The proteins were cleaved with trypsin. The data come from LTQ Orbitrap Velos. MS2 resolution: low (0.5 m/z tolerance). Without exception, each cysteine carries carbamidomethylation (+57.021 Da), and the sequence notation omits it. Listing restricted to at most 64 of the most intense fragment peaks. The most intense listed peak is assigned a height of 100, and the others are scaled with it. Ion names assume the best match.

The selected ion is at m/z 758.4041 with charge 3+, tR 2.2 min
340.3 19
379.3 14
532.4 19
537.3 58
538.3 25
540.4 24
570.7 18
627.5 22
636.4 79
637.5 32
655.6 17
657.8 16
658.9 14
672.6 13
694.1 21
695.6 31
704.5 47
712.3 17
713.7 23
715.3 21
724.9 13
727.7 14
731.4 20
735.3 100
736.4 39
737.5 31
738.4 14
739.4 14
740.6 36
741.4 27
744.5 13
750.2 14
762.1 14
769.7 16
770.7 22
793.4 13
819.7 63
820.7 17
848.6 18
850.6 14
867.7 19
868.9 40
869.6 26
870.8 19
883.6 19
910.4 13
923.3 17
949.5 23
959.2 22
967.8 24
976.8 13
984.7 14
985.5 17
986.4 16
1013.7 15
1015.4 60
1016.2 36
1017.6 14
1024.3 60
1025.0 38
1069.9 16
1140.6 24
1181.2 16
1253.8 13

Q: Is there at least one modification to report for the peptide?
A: Yes, oxidation on M20.

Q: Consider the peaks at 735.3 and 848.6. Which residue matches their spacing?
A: Gap 113.3: leucine or isoleucine (L/I), residue mass 113.1.

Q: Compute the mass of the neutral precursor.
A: Taking the proton mass 1.00728 off the m/z and then multiplying by 3 gives 2272.190 Da.

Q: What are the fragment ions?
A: y4 = 537.3, y5 = 636.4, y6 = 735.3, y7 = 848.6, y8 = 949.5, y16(2+) = 867.7, y19(2+) = 1024.3, b3 = 340.3, b5 = 540.4, b8 = 883.6, b11 = 1140.6, b12 = 1253.8, b12(2+) = 627.5, b14(2+) = 713.7, b16(2+) = 819.7, b17(2+) = 868.9, b19(2+) = 976.8, b14-18(2+) = 704.5, y18(2+) or b19-18(2+) = 967.8, y4 iso1 = 538.3, y5 iso1 = 637.5, y6 iso1 = 736.4

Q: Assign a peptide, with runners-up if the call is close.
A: LIIAEDVEGEALATLVVNTM[+15.9949]R
Est. probability: 99%
Could also be: nothing close

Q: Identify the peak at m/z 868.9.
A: The ion b17(2+) gives the peak at m/z 868.9; it corresponds to the first 17 residues (LIIAEDVEGEALATLVV), charge 2+.